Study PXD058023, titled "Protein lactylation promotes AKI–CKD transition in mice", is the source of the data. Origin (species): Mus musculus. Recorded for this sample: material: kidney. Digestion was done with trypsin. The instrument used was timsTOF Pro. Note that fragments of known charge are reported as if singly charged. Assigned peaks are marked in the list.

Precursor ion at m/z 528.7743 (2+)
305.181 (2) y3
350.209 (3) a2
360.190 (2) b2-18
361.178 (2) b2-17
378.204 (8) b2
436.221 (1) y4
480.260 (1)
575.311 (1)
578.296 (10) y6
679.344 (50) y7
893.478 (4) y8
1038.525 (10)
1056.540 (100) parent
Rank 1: YK[hydroxyisobutyryl]TAAMASK
How sure: 0.90
Other possibilities: n/a
PTMs: hydroxyisobutyrylation on K2 | Molecular formula: C46H77N11O15S | Precursor error: +1.8 ppm | Share of listed intensity explained: 94% | Backbone bonds with an ion: 5 of 8 | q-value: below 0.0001 | Species: Mus musculus | Neutral mass: 1055.534 Da | Order taken from the database: A7-K9